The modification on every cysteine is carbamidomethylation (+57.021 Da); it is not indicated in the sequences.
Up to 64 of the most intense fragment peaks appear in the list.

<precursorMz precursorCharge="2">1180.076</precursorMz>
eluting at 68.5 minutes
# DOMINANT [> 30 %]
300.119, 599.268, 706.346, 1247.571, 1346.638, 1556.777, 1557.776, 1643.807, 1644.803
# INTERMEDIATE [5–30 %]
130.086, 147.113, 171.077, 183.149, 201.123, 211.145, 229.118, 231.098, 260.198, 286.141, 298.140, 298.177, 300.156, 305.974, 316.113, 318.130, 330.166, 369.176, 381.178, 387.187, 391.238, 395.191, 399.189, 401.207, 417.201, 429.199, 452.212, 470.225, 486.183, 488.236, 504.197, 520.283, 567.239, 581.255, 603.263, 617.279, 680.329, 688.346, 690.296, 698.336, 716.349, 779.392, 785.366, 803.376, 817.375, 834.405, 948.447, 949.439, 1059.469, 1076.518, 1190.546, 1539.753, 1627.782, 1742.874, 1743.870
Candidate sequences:
* ADISTEVSPIVGNQNQGEEMIK [firm]
Calculated mass: 2358.1373 Da
Intensity explained: 80%
From protein: Stage IV sporulation protein A (spoIVA, Q182W3)
Organism: Clostridioides difficile
Measured neutral mass: 2358.137 Da
What each peak is: 1557.776 [y_14 isotope], 1247.571 [y_11], 1556.777 [y_14], 1644.803 [y_15 isotope], 1346.638 [y_12], 1643.807 [y_15], 706.346 [y_6], 599.268 [b_6-H2O], 300.119 [int. STE-H2O], 617.279 [b_6], 318.130 [int. STE], 417.201 [int. DIST], 948.447 [y_8], 716.349 [b_7], 201.123 [int. IS], 470.225 [b_5-H2O], 300.156 [b_3], 147.113 [y_1], 803.376 [b_8], 520.283 [y_4], 387.187 [b_4], 369.176 [b_4-H2O], 211.145 [int. PI], 231.098 [int. TE], 1539.753 [y_14-NH3], 834.405 [y_7], 1190.546 [y_10], 698.336 [b_7-H2O], 488.236 [b_5], 316.113 [int. GEE], 260.198 [y_2], 330.166 [int. TEV], 817.375 [y_7-NH3], 298.177 [int. SPI], 1743.870 [y_16 isotope], 229.118 [int. DI], 183.149 [int. PI-CO], 1742.874 [y_16], 785.366 [b_8-H2O], 391.238 [y_3], 130.086 [y_1-NH3]

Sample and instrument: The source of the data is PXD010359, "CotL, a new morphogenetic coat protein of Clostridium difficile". The material is from Clostridioides difficile 630. Recorded for this sample: strain: 630; material: spores; extract: total spore proteins, urea 8 M. Digest: trypsin. The instrument in this experiment was Q Exactive HF; ions were fragmented by HCD.